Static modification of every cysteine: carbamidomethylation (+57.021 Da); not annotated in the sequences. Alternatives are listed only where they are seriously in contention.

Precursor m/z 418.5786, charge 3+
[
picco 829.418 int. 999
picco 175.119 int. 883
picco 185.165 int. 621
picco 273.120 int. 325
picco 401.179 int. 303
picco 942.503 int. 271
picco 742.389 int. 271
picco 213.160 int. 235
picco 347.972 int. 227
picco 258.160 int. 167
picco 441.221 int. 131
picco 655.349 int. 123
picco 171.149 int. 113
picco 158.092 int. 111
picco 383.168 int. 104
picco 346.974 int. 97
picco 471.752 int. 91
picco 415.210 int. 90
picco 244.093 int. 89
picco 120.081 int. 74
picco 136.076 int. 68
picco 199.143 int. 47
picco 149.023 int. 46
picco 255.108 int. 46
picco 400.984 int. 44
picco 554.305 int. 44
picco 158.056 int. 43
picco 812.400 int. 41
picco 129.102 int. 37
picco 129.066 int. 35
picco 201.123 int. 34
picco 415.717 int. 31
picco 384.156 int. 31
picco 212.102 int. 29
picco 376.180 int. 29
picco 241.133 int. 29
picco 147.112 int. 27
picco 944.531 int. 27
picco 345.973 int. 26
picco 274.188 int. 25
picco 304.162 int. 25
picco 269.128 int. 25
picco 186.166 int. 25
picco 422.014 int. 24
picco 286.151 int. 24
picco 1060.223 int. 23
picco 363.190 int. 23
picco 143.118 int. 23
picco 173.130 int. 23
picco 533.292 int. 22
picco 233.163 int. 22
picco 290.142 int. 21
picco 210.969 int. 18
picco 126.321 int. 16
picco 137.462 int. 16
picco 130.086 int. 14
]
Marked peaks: y1 +R 175.12; y2 +E 304.16; y3 +H 441.22; y4 +L 554.31; y5 +T 655.35; y6 +S 742.39; y7 +S 829.42; y7(2+) 415.21; y8 +L 942.50; y8(2+) 471.75; b2 +IV 213.16; y1-NH3 158.09; y2-H2O 286.15; a2 185.17; internal VV-CO 171.15; internal LS-CO 173.13; internal VV 199.14; internal LS 201.12; a2 13C 186.17
Sequences that fit:
1. IVVLSSTLHER	99%
Monoisotopic mass: 1252.7139 Da | Share of listed intensity explained: 65% | Source protein: Retinol dehydrogenase 14-like (LOC113494533, A0A7E5VK97) | Position in protein: 175-185 | Taxon: Trichoplusia ni | Order not shown by the fragments: I1-V2

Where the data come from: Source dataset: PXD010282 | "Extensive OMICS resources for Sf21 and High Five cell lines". The study covers Spodoptera frugiperda and Trichoplusia ni. The peptides come from proteins digested with trypsin. Where isotope peaks gave a fragment's charge, it was converted to its singly charged m/z.